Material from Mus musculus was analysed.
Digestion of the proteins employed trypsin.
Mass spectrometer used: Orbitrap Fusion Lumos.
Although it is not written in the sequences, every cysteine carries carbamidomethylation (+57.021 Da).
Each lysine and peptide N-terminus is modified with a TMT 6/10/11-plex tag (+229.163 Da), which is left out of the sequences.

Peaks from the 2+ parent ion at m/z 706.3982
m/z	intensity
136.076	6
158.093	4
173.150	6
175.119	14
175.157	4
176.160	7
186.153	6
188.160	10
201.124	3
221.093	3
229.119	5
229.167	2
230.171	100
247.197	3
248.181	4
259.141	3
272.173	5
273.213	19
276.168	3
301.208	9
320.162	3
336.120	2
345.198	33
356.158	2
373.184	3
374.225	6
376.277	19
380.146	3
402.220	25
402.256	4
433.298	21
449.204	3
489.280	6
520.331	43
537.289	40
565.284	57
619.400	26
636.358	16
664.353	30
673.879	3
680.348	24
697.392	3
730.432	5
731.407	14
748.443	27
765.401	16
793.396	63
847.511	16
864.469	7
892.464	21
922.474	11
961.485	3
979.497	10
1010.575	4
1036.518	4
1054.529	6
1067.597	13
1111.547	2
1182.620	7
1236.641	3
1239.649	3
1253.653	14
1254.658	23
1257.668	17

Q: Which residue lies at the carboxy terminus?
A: K, that is, lysine.

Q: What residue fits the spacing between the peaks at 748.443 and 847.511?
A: Subtraction gives 99.068, which matches the residue mass of valine (V) (99.068).

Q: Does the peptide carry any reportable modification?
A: No, none to report.

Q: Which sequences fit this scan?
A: DGYVEVSGK
Match confidence: 99%

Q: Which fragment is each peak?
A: 376.277 (y1 +K), 433.298 (y2 +G), 520.331 (y3 +S), 619.400 (y4 +V), 748.443 (y5 +E), 847.511 (y6 +V), 1010.575 (y7 +Y), 1067.597 (y8 +G), 345.198 (b1 +D), 402.220 (b2 +G), 565.284 (b3 +Y), 664.353 (b4 +V), 793.396 (b5 +E), 892.464 (b6 +V), 979.497 (b7 +S), 1036.518 (b8 +G), 730.432 (y5-18), 961.485 (b7-18), 374.225 (a2), 537.289 (a3), 636.358 (a4), 765.401 (a5), 864.469 (a6), 697.392 (precursor-18^2+), 201.124 (int(VE-28)), 221.093 (int(GY)), 229.119 (int(VE)), 320.162 (int(GYV)), 449.204 (int(GYVE)), 136.076 (immonium Y), 230.171 (cleaved tag)

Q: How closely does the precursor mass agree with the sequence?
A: Theory gives m/z 706.3953; the error is then +4.1 ppm.

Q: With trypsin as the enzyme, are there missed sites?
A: Count: 0.

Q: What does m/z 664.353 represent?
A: The ion b4 accounts for m/z 664.353: the first 4 residues (DGYV), charge 1+.

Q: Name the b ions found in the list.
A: b1, b2, b3, b4, b5, b6, b7 and b8.